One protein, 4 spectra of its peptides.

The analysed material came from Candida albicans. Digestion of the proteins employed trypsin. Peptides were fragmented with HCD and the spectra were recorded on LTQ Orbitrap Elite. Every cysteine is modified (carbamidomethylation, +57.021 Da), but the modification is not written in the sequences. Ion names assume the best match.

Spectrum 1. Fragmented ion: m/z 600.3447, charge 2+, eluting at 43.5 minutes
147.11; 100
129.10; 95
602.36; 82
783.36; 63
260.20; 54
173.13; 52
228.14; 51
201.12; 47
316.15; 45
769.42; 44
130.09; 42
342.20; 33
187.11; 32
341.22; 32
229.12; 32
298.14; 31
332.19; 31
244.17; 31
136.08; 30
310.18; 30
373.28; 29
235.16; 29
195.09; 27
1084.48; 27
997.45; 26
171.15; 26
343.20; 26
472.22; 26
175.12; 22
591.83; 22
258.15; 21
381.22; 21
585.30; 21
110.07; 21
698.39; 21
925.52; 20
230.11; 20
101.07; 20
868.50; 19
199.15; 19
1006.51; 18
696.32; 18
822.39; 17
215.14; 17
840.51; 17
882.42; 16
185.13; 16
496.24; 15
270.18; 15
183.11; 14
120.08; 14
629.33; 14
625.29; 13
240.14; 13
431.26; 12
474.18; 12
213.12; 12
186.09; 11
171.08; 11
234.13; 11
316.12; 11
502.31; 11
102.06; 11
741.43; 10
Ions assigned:
101.07 Q immonium
102.06 E immonium
129.10 y1-H2O
130.09 y1-NH3
147.11 y1
228.14 internal AVG
258.15 y2-NH3
316.12 internal AED
332.19 y3
341.22 internal IAVG
342.20 internal DLI
431.26 y4
472.22 b4
502.31 y5
585.30 b5
591.83 p-NH3++
698.39 b6
741.43 a7
769.42 b7
868.50 b8
925.52 b9
Candidate peptides:
1. RAEDLIAVGQK, confident
Likely interfering peptide: LSDVSAEDAYK (2+, m/z 599.29): b2 201.12, y2 310.18, b3 316.15, y3 381.22, y4 496.24, y5 625.29, y6 696.32, y7 783.36, y8 882.42, y9 997.45, y10 1084.48

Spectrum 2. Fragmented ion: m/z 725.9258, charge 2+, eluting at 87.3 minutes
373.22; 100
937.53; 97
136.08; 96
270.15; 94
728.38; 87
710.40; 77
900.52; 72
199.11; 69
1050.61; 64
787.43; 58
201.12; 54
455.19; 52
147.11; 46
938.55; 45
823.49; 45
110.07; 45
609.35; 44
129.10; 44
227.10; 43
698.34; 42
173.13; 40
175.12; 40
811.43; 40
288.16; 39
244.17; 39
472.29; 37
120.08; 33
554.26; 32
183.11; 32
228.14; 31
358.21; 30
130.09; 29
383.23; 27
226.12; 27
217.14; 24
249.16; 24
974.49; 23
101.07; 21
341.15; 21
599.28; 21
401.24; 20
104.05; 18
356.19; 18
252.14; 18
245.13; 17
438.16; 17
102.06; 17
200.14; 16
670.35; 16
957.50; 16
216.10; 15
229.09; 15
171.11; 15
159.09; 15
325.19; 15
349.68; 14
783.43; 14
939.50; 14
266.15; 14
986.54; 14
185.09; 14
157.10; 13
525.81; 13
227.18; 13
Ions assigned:
110.07 H immonium
173.13 a2
175.12 y1
183.11 b2-H2O
201.12 b2
270.15 b3-H2O
288.16 b3
356.19 y3-NH3
373.22 y3
383.23 b4-H2O
401.24 b4
472.29 y4
525.81 y9++
609.35 y5
710.40 y6
823.49 y7
937.53 y8
1050.61 y9
Candidate peptides:
1. LSSLLNLTHVPTR, confident

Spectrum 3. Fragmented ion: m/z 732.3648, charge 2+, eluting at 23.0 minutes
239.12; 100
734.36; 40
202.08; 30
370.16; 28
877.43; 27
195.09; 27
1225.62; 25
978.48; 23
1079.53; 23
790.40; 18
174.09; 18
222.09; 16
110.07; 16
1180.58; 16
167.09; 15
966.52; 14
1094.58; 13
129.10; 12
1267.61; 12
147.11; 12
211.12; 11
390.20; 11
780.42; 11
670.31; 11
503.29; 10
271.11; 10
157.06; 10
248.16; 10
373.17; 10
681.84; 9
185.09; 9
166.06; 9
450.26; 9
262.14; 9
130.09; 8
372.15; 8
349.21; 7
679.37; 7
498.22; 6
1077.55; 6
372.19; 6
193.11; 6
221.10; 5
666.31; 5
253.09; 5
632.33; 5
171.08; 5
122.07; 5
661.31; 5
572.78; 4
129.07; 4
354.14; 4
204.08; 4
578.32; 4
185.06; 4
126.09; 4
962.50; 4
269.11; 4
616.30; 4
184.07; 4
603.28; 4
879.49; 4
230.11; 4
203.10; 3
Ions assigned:
110.07 H immonium
129.10 y1-H2O
130.09 y1-NH3
147.11 y1
185.09 internal TT-H2O
203.10 internal TT
211.12 a2
221.10 b2-H2O
230.11 internal TQ
239.12 b2
248.16 y2
269.11 internal HM
349.21 y3
370.16 b3
450.26 y4
498.22 b4
578.32 y5
666.31 b6-H2O
679.37 y6
681.84 y12++
780.42 y7
879.49 y8
966.52 y9
1077.55 y10-NH3
1094.58 y10
1225.62 y11
Candidate peptides:
1. THMQSVTTQTTTK, confident

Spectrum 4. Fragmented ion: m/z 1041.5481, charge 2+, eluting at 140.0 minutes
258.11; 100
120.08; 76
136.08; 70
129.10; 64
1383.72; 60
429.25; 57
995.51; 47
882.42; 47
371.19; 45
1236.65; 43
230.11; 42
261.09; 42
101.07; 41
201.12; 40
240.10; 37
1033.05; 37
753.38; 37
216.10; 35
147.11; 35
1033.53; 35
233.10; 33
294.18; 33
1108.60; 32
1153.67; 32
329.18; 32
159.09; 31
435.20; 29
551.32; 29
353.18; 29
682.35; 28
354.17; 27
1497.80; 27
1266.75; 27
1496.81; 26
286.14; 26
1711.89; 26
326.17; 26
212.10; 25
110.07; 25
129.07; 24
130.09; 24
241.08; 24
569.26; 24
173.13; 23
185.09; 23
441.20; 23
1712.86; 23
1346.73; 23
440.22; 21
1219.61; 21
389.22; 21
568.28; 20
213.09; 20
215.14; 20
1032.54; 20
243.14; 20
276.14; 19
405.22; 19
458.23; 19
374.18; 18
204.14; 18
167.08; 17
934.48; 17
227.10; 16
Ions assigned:
101.07 a1
120.08 F immonium
129.10 y1-H2O
130.09 y1-NH3
147.11 y1
173.13 internal IS-CO
201.12 internal IS
215.14 internal EI-CO
216.10 internal SQ
230.11 a2
240.10 b2-H2O
241.08 b2-NH3
243.14 internal EI
258.11 b2
276.14 internal FQ
294.18 y2
329.18 internal ISQ
353.18 b3-H2O
354.17 b3-NH3
371.19 b3
389.22 internal QLF
405.22 y3-H2O
440.22 b4-H2O
441.20 b4-NH3
458.23 b4
551.32 y4
568.28 b5-H2O
569.26 b5-NH3
753.38 y6
882.42 y7
995.51 y8
1032.54 p-H2O++
1033.05 p-H2O++ isotope
1108.60 y9
1236.65 y10
1383.72 y11
1496.81 y12
1711.89 y14
Candidate peptides:
1. QEISQLFQIIESDKEFK, confident

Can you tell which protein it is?
Eukaryotic translation initiation factor 3 subunit A (RPG1A, Q59PL9).

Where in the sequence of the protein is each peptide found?
RAEDLIAVGQK (18-28), THMQSVTTQTTTK (240-252), LSSLLNLTHVPTR (387-399), QEISQLFQIIESDKEFK (438-454).

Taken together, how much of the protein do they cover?
Residue count: 54 covered of 930 total (6%).